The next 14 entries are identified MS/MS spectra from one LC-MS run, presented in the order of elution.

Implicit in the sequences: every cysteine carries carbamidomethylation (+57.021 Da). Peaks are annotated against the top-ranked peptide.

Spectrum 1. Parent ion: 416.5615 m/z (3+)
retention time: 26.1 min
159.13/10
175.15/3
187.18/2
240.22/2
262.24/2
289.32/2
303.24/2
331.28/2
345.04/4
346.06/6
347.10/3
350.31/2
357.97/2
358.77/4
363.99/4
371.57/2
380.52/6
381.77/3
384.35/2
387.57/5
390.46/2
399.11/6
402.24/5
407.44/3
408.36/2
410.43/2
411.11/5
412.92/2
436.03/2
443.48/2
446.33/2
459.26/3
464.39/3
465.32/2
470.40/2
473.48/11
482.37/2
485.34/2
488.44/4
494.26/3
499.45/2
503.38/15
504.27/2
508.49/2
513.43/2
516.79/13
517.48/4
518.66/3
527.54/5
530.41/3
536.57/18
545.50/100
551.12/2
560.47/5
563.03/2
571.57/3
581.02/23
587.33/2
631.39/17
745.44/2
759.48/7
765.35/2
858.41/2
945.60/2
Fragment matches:
175.15,y1
402.24,y3
503.38,y4
631.39,y5
759.48,y6
945.60,y8
473.48,y8^2
516.79,y9^2
545.50,y10^2
581.02,y11^2
159.13,b2
745.44,b8
504.27,y4 isotope
Shortlist: {"SAGSGEKKTLNR": 0.99}
Precursor mass error: -0.2 ppm; Bonds covered: 9 of 11; Precursor neutral mass: 1246.663 Da

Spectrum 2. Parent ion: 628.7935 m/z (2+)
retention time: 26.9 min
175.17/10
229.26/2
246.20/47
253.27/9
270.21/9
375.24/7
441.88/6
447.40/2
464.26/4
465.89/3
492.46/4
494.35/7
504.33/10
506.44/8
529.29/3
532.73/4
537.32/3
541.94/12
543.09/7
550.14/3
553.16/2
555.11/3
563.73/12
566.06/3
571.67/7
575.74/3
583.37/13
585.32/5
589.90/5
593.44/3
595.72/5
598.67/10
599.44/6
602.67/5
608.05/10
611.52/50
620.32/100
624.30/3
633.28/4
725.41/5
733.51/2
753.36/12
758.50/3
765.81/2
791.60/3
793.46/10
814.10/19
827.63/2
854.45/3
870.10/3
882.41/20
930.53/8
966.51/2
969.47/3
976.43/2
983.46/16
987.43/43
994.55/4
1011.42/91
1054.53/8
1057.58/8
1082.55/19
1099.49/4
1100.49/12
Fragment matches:
175.17,y1
246.20,y2
375.24,y3
504.33,y4
633.28,y5
793.46,y6
930.53,y7
465.89,y7^2
987.43,y8
494.35,y8^2
270.21,b2
464.26,b4
624.30,b5
753.36,b6
882.41,b7
1011.42,b8
506.44,b8^2
1082.55,b9
541.94,b9^2
229.26,y2-17
969.47,y8-18
253.27,b2-17
447.40,b4-17
725.41,a6
854.45,a7
983.46,a8
1054.53,a9
Shortlist: {"LRGHCEEEAR": 0.99}
Precursor mass error: -0.3 ppm; Bonds covered: 8 of 9; Precursor neutral mass: 1255.572 Da

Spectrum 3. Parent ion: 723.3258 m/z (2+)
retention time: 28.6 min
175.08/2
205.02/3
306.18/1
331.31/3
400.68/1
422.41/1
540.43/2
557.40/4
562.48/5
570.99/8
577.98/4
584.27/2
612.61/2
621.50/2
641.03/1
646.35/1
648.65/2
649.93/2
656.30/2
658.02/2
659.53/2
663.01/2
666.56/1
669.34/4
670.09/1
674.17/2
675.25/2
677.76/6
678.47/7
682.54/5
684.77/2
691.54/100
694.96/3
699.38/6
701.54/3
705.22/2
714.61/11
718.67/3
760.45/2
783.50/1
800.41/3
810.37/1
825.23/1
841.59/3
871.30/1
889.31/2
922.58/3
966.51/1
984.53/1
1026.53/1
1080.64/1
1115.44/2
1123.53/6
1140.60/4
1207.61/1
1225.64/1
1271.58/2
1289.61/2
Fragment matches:
331.31,y2
557.40,y4
800.41,y7
1140.60,y11
570.99,y11^2
205.02,b2
1271.58,b13
669.34,y5-17
1123.53,y11-17
675.25,a8
714.61,precursor-18^2
Shortlist: {"M[Oxidation]GTPGGEGGEPERR": 0.99}
Precursor mass error: +0.4 ppm; Bonds covered: 6 of 13; Precursor neutral mass: 1444.637 Da

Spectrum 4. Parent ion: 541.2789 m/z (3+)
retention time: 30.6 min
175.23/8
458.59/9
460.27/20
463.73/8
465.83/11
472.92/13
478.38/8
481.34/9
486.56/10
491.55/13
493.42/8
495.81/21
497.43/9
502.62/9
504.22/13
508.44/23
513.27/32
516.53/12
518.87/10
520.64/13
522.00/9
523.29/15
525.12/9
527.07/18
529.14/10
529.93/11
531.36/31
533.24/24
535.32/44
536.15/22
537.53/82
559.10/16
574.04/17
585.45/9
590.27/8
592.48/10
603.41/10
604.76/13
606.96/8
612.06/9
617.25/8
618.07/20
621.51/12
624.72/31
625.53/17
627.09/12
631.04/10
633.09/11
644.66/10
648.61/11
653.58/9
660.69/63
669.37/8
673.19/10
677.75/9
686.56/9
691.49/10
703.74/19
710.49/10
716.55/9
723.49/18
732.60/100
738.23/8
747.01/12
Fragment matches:
175.23,y1
624.72,y11^2
732.60,y14^2
660.69,y12^2 or b14^2
535.32,precursor-18^3
Shortlist: {"SAGSATSLTSQGDRKR": 0.90}
Precursor mass error: -1.9 ppm; Bonds covered: 3 of 15; Precursor neutral mass: 1620.815 Da

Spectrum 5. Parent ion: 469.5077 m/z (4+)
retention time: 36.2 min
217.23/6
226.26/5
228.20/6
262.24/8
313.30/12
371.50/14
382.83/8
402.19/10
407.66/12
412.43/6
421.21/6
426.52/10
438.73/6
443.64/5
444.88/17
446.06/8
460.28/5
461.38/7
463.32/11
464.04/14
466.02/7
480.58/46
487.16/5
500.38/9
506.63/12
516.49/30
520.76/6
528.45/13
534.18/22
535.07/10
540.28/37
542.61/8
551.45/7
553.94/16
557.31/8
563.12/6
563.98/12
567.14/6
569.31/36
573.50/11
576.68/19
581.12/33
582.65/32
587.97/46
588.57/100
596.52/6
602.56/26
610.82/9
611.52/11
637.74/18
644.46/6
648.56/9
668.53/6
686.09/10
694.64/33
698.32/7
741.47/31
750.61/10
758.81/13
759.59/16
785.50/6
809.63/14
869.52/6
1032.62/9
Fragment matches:
402.19,y3
516.49,y5
644.46,y6
741.47,y7
371.50,y7^2
869.52,y8
1032.62,y9
581.12,y10^2
637.74,y11^2
694.64,y12^2
506.63,y13^3
809.63,y14^2
540.28,y14^3
569.31,y15^3
602.56,b6
Shortlist: {"IGSTENIKYQPKGGQVR": 0.99}
Precursor mass error: +0.4 ppm; Bonds covered: 12 of 16; Precursor neutral mass: 1874.002 Da

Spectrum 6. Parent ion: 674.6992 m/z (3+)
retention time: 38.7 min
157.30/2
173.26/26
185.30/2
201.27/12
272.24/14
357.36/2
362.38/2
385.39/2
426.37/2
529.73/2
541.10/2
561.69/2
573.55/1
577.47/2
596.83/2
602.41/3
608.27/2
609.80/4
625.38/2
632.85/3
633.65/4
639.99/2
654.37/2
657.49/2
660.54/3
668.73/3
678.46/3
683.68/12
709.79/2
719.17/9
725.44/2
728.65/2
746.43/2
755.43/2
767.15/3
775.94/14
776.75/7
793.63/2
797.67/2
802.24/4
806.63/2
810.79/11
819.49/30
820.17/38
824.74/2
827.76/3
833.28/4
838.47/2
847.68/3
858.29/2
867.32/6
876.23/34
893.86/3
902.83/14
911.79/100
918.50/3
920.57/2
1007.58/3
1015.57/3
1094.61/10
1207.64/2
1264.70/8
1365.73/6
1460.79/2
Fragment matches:
362.38,y3
678.46,y6
806.63,y7
920.57,y8
1007.58,y9
1094.61,y10
1207.64,y11
1264.70,y12
632.85,y12^2
1365.73,y13
683.68,y13^2
719.17,y14^2
775.94,y15^2
819.49,y16^2
876.23,y17^2
911.79,y18^2
201.27,b2
272.24,b3
657.49,b7
1015.57,b11
810.79,y16-18^2 or y16-17^2
902.83,y18-18^2 or y18-17^2
668.73,precursor-18^3
Shortlist: {"SIALSNATGLSSNKTSKSQK": 0.99}
Precursor mass error: +0.2 ppm; Bonds covered: 14 of 19; Precursor neutral mass: 2021.076 Da

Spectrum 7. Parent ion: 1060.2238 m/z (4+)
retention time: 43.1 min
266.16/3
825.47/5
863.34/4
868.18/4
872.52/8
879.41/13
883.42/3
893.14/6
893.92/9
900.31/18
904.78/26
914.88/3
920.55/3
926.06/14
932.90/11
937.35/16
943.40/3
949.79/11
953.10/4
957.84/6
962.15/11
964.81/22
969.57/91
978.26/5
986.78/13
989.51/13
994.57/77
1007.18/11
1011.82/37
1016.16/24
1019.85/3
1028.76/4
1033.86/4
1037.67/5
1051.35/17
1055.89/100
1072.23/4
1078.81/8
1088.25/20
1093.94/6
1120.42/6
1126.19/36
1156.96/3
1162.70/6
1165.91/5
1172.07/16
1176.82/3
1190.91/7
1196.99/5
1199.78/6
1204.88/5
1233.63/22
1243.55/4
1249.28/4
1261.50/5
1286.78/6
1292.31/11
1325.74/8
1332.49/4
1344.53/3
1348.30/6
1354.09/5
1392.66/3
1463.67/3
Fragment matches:
266.16,y2
863.34,y7
1261.50,y11
1392.66,y12
1463.67,y13
1190.91,y21^2
1233.63,b13
893.92,b18^2
1172.07,b23^2
926.06,b27^3
949.79,b28^3
1088.25,b32^3
1126.19,b33^3
1292.31,b37^3
1243.55,y11-18
1055.89,precursor-18^4
Shortlist: {"SRTASLTSAGSVDGSRPRACTHSESSEAMGQVNHTMEVSC": 0.90}
Precursor mass error: +0.5 ppm; Bonds covered: 11 of 39; Precursor neutral mass: 4236.866 Da

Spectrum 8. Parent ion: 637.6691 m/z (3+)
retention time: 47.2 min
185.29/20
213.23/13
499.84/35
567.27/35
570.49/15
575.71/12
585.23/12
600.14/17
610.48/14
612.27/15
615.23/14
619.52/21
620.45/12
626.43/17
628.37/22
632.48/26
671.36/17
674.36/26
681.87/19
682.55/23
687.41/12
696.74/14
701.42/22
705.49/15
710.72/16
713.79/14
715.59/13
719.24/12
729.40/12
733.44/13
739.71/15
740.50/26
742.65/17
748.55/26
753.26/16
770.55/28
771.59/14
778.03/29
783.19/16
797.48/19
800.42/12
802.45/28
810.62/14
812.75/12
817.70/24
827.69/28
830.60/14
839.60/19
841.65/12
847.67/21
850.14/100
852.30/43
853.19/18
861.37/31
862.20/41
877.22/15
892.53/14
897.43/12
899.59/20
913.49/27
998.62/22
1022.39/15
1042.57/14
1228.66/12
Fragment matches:
674.36,y5
802.45,y6
998.62,y8
499.84,y8^2
1228.66,y10
615.23,y10^2
671.36,y11^2
850.14,y14^2
567.27,y14^3
899.59,y15^2
213.23,b2
570.49,b5
913.49,b8
619.52,b11^2
610.48,b11-18^2
Shortlist: {"IVYGHLDDPVKQEIER": 0.99}
Precursor mass error: -2.3 ppm; Bonds covered: 7 of 15; Precursor neutral mass: 1909.985 Da

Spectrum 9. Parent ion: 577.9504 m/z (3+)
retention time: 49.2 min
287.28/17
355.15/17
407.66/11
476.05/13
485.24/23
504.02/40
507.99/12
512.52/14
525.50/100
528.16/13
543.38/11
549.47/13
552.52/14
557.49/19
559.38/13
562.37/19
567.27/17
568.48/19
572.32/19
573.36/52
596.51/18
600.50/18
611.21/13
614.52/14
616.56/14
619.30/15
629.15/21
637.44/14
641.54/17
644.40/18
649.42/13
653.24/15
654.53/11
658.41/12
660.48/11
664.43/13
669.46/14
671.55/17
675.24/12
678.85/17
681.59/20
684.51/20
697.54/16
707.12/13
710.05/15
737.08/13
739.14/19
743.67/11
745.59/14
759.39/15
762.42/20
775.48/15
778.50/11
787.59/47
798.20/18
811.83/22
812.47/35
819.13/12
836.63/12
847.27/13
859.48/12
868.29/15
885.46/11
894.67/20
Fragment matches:
762.42,y6
681.59,y12^2
739.14,y13^2
787.59,y14^2
525.50,y14^3
Shortlist: {"SAPDEKAAAEAM[Oxidation]KIFH": 0.90}
Precursor mass error: -0.2 ppm; Bonds covered: 4 of 15; Precursor neutral mass: 1730.829 Da

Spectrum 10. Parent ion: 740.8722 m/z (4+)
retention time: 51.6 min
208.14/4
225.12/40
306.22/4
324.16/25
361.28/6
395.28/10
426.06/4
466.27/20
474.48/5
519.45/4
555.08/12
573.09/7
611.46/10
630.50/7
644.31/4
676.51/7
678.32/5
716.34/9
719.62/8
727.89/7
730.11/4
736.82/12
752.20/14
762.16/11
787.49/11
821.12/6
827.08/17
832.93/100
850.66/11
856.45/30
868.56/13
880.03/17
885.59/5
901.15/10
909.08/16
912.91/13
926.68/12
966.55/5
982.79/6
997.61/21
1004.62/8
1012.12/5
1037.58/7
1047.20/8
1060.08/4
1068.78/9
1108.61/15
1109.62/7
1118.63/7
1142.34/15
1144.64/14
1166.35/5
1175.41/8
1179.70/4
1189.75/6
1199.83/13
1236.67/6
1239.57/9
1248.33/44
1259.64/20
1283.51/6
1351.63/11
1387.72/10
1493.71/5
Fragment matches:
361.28,y3
474.48,y4
611.46,y5
868.56,y7
997.61,y8
1144.64,y9
1259.64,y10
630.50,y10^2
1387.72,y11
730.11,y12^2
926.68,y16^2
1004.62,y17^2
1068.78,y18^2
1142.34,y19^2
1199.83,y20^2
1248.33,y21^2
856.45,y22^3
880.03,y23^3
912.91,y24^3
225.12,b2
324.16,b3
395.28,b4
466.27,b5
678.32,b7
1109.62,b10
716.34,b13^2
752.20,b14^2
787.49,b15^2
909.08,b17^2
982.79,b18^2
1047.20,b19^2
1175.41,b21^2
1351.63,b24^2
901.15,b24^3
Shortlist: {"SHVAAPDFQRPPQAAQDFEQEHLTIK": 0.99}
Precursor mass error: +0.7 ppm; Bonds covered: 20 of 25; Precursor neutral mass: 2959.460 Da

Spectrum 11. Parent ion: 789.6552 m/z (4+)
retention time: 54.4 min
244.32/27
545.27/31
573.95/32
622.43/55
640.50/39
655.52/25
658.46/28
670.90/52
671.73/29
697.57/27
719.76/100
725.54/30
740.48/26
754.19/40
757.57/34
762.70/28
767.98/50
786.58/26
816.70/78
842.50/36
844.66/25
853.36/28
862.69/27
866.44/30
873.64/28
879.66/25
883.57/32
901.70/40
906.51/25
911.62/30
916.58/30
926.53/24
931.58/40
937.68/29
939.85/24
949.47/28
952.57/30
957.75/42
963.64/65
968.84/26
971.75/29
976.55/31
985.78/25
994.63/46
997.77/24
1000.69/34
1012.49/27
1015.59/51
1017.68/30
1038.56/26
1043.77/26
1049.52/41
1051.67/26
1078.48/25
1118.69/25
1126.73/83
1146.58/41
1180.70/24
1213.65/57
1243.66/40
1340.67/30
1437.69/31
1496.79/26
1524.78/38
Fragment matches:
952.57,y8
1049.52,y9
1146.58,y10
573.95,y10^2
1243.66,y11
622.43,y11^2
1340.67,y12
670.90,y12^2
1437.69,y13
767.98,y14^2
816.70,y15^2
1015.59,b9
1213.65,b11
1524.78,b14
994.63,y27^3 or b28^3
Shortlist: {"SSQLDLRTNPTPTLPPPPPPPMSTFSSHR": 0.90}
Precursor mass error: +1.5 ppm; Bonds covered: 10 of 28; Precursor neutral mass: 3154.592 Da

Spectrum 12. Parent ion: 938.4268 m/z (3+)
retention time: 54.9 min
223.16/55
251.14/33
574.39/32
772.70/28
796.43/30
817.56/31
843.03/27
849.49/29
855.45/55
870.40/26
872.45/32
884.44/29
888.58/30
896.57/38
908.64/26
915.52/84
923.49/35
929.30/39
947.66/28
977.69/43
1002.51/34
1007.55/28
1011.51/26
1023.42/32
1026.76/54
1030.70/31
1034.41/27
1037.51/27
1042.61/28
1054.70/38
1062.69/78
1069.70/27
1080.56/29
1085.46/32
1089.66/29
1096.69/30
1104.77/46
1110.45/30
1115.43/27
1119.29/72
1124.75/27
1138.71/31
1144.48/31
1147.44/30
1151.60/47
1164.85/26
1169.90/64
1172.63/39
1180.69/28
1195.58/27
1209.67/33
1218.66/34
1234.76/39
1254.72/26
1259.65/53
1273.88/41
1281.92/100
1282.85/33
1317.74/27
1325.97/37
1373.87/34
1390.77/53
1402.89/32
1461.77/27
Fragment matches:
915.52,y8
1172.63,y11
1259.65,y12
1390.77,y13
1461.77,y14
1104.77,y21^2
1011.51,y9-17
870.40,b10-18
884.44,b19-18^2
1007.55,a11
Shortlist: {"TSGGTDSPNAFDMAAMSGSLPETSKPTR": 0.90}
Precursor mass error: -2.1 ppm; Bonds covered: 6 of 27; Precursor neutral mass: 2812.259 Da

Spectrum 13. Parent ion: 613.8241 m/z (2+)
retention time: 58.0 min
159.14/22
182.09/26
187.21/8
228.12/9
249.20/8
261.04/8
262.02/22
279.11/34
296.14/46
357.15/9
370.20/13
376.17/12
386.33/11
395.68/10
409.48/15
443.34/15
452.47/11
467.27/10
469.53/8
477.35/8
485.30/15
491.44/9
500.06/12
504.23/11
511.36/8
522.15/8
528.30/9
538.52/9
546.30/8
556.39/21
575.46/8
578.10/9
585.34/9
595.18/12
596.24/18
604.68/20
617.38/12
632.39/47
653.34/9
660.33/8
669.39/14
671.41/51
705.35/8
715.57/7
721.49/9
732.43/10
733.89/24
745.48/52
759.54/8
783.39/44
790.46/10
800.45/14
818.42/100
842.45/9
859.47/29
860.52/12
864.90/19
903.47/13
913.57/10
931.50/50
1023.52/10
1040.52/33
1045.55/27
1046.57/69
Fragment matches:
182.09,y1
296.14,y2
1040.52,y9
187.21,b2
386.33,b4
443.34,b5
818.42,b8
931.50,b9
1045.55,b10
1023.52,y9-17
800.45,b8-18
913.57,b9-18
159.14,a2
790.46,a8
279.11,y2-17 or b6^2
556.39,b6 or y4
653.34,b7-18 or y5-18
671.41,y5 or b7
Shortlist: {"SVKAGIDFLNY": 0.99}
Precursor mass error: -0.5 ppm; Bonds covered: 6 of 10; Precursor neutral mass: 1225.634 Da

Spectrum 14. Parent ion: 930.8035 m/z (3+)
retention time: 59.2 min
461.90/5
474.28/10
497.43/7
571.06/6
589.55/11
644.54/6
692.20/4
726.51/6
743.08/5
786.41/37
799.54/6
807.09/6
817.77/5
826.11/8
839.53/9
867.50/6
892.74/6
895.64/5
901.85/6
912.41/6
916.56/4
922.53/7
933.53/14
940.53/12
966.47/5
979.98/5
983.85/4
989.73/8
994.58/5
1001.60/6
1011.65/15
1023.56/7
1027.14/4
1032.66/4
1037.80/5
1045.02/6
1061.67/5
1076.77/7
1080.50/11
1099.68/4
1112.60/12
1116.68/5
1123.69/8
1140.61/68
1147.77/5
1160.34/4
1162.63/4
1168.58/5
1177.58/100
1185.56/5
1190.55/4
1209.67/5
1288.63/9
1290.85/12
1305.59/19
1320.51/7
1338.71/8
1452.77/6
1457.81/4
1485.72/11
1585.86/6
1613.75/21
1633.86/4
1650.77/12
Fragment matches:
786.41,y8
933.53,y9
1080.50,y10
1177.58,y11
589.55,y11^2
1305.59,y12
1452.77,y13
1650.77,y15
826.11,y15^2
726.51,b7
839.53,b8
940.53,b9
1011.65,b10
1140.61,b11
1338.71,b13
1485.72,b14
1613.75,b15
1288.63,y12-17
922.53,b9-18
1112.60,a11
1209.67,a12
Shortlist: {"QGRPSSLLTAEPTFQPFFPNAGQGSR": 0.90}
Precursor mass error: +0.1 ppm; Bonds covered: 11 of 25; Precursor neutral mass: 2789.389 Da

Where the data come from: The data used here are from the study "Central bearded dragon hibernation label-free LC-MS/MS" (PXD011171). Organism of origin: Pogona vitticeps. Protein digestion was performed with trypsin. These spectra were measured on Orbitrap Fusion Lumos. MS2 resolution: low (0.5 m/z tolerance).